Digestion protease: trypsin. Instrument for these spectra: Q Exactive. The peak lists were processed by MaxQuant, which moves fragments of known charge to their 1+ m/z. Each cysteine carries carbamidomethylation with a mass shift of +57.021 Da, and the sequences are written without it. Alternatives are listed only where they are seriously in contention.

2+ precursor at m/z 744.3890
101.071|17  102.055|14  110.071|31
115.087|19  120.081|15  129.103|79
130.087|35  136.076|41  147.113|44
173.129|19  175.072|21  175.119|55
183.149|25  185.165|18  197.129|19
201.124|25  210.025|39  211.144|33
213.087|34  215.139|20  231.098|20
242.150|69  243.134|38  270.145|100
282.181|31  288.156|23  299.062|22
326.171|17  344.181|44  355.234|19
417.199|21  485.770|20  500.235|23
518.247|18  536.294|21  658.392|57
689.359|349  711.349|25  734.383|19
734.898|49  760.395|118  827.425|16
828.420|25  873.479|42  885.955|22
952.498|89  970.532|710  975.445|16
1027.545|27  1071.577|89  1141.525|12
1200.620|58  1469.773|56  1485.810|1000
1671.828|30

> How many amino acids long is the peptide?
A total of 15 residues.

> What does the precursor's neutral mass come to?
First m/z − 1.00728, then × 2: 1486.763 Da.

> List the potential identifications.
SSLETPLAPSATSAR - near certain

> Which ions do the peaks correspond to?
y1 = 175.119 | y7 = 689.359 | y8 = 760.395 | y9 = 873.479 | y10 = 970.532 | y10++ = 485.770 | y11 = 1071.577 | y11++ = 536.294 | y12 = 1200.620 | b2 = 175.072 | b3 = 288.156 | b4 = 417.199 | b5 = 518.247 | b3-H2O = 270.145 | b5-H2O = 500.235 | internal SL-CO = 173.129 | internal PL-CO = 183.149 | internal SL = 201.124 | internal PL = 211.144 | internal ET-H2O = 213.087 | internal LE-CO = 215.139 | internal ET = 231.098 | internal LE = 243.134 | internal PLA = 282.181 | internal LET-H2O = 326.171 | internal LET = 344.181 | immonium E = 102.055

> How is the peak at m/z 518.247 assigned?
The identity of the m/z 518.247 peak is b5: the first 5 residues (SSLET), charge 1+.

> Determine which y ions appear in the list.
y1, y7, y8, y9, y10, y11 and y12.